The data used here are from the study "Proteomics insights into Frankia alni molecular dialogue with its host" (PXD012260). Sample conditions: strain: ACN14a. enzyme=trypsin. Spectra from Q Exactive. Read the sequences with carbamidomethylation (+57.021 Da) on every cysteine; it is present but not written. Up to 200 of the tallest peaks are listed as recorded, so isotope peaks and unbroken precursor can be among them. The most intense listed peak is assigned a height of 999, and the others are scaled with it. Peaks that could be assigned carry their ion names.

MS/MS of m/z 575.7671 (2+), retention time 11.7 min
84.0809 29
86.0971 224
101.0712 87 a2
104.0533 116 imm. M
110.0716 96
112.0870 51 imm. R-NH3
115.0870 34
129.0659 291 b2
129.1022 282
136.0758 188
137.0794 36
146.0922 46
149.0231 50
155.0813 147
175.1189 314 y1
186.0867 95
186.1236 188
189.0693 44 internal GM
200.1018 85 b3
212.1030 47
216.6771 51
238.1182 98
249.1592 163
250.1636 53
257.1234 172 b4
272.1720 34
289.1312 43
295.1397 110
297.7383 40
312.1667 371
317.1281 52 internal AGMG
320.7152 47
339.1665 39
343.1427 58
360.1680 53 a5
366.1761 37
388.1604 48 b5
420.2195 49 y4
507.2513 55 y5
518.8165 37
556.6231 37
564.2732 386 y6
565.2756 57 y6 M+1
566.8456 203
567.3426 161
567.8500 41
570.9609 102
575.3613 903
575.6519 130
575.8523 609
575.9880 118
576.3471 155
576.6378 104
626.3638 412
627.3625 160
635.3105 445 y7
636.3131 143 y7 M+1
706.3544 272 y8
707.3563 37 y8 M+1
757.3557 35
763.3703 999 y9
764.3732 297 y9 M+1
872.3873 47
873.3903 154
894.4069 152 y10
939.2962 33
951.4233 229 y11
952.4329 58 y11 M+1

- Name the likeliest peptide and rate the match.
  GAAGMGAAGSGSTR
Estimated confidence: 99%